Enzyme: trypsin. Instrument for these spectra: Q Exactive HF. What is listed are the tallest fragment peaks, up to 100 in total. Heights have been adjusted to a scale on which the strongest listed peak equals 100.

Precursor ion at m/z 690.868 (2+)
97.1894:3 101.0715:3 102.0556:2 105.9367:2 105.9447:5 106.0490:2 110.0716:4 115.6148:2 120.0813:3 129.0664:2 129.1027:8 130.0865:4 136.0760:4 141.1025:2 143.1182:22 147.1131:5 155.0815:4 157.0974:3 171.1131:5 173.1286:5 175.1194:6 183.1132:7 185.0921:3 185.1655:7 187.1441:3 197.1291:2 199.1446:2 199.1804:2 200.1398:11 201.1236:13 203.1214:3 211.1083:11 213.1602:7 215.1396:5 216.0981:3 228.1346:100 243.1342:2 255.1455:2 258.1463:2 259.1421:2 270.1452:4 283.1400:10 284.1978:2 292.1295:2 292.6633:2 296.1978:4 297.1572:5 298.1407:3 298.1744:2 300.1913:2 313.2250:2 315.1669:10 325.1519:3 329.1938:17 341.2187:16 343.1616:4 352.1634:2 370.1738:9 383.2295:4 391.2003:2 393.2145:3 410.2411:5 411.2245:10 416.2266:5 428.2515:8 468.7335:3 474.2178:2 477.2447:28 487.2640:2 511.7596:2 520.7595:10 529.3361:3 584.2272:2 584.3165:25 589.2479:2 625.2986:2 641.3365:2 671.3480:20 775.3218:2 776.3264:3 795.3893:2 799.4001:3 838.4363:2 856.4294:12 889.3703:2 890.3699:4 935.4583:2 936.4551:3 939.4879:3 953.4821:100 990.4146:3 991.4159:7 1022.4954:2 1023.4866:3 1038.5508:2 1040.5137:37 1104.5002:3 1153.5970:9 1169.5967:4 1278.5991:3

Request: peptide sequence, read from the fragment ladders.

Since the precursor at m/z 690.868 has charge 2+, its neutral mass is 1379.721 Da.

y series | from C-terminus | start H2O + H+ (19.018):
y1 175.1194: +156.1016 = R
y3 329.1938: +154.0744 = a gap, perhaps G + P
y4 416.2266: +87.0328 = S
y5 487.2640: +71.0374 = A
y6 584.3165: +97.0525 = P
y7 671.3480: +87.0315 = S
y8 799.4001: +128.0521 = Q
y9 856.4294: +57.0293 = G
y10 953.4821: +97.0527 = P
y11 1040.5137: +87.0316 = S
y12 1153.5970: +113.0833 = L/I
The whole peptide (MH+) lies 227.13 above the last y ion, matching a gap, perhaps A + R, or L/I + N, or Q + V

b ladder, read from the N-terminal end, beginning with a proton (1.007):
b2 228.1346: +227.1273 = a gap, perhaps A + R, or L/I + N, or Q + V
b3 341.2187: +113.0841 = L/I
b4 428.2515: +87.0328 = S

Result: [227.1273]LSPGQSPAS[154.0744]R, incomplete where a mass is shown. I and L are not distinguished.

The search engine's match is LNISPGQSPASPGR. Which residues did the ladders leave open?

The gap of 227.1273 is LN, calculated 227.127.
The gap of 154.0744 is PG, calculated 154.074.
Total: 1379.716 Da calculated, 1379.721 Da from the precursor.

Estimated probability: 99%
Ion assignments: {"101.0715": "Imm-Q", "155.0815": "PG internal", "157.0974": "SP-CO internal", "173.1286": "IS-CO internal", "175.1194": "y1", "183.1132": "IS-H2O internal", "185.0921": "SP internal", "200.1398": "a2", "201.1236": "IS internal", "211.1083": "b2-NH3", "216.0981": "QS internal", "228.1346": "b2", "283.1400": "PGQ internal", "297.1572": "NIS-H2O internal", "298.1744": "ISP internal", "313.2250": "a3", "315.1669": "NIS internal", "329.1938": "y3", "341.2187": "b3", "343.1616": "SPAS internal", "370.1738": "SPGQ internal", "391.2003": "y8-H2O++", "410.2411": "b4-H2O", "411.2245": "b4-NH3", "416.2266": "y4", "428.2515": "b4", "468.7335": "y10-NH3++", "477.2447": "y10++", "487.2640": "y5", "511.7596": "y11-H2O++", "520.7595": "y11++", "584.3165": "y6", "671.3480": "y7", "799.4001": "y8", "856.4294": "y9", "936.4551": "y10-NH3", "953.4821": "y10", "1022.4954": "y11-H2O", "1023.4866": "y11-NH3", "1040.5137": "y11", "1153.5970": "y12"}